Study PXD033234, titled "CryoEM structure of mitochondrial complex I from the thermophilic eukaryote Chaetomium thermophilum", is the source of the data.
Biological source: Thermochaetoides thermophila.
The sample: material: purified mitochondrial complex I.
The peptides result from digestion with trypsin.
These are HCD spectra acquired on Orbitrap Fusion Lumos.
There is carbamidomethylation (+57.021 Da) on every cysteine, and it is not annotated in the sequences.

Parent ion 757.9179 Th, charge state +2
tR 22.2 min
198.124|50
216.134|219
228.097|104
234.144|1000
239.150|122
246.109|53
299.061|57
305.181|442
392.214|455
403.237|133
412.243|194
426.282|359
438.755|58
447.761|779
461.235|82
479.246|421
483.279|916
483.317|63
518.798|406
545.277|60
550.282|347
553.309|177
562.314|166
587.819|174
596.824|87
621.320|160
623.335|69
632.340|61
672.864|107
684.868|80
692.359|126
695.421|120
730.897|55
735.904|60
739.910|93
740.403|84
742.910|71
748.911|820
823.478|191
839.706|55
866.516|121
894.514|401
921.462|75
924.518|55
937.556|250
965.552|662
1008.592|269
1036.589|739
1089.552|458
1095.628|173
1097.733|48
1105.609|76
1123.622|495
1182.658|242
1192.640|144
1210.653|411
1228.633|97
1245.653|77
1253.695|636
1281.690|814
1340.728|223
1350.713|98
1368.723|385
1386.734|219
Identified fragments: y2-H2O at 216.134 | internal ASS-H2O at 228.097 | y2 at 234.144 | internal ASS at 246.109 | y3 at 305.181 | y4 at 392.214 | b8-H2O 2+ at 403.237 | b8 2+ at 412.243 | b4 at 426.282 | b9-H2O 2+ at 438.755 | b9 2+ at 447.761 | y10 2+ at 461.235 | y5 at 479.246 | b10 2+ at 483.279 | b11 2+ at 518.798 | y12 2+ at 545.277 | y6 at 550.282 | b12-H2O 2+ at 553.309 | b12 2+ at 562.314 | b13-H2O 2+ at 596.824 | y7 at 621.320 | y13 2+ at 623.335 | b14-H2O 2+ at 632.340 | y14 2+ at 672.864 | b15 2+ at 684.868 | y8 at 692.359 | b7 at 695.421 | parent-H2O 2+ at 748.911 | b8 at 823.478 | a9 at 866.516 | b9 at 894.514 | y10 at 921.462 | a10 at 937.556 | b10 at 965.552 | a11 at 1008.592 | b11 at 1036.589 | y12 at 1089.552 | a12 at 1095.628 | b12-H2O at 1105.609 | b12 at 1123.622 | a13 at 1182.658 | b13-H2O at 1192.640 | b13 at 1210.653 | y13-NH3 at 1228.633 | y13 at 1245.653 | a14 at 1253.695 | b14 at 1281.690 | a15 at 1340.728 | b15-H2O at 1350.713 | b15 at 1368.723
Rank 1: AVVRPATQAAASSASK (confidence 99%)
Modifications: none
Formula: C63H111N21O22
Calculated mass: 1513.8213 Da
Precursor error: -0.0 ppm
Intensity explained: 93%
Bond coverage: 13 of 15
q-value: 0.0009
From protein: NADH-ubiquinone oxidoreductase-like protein (CTHT_0029890, G0S8H4)
Position in protein: 9-24
Observed mass: 1513.821 Da
Order not shown by the fragments: A1-V2, P5-A6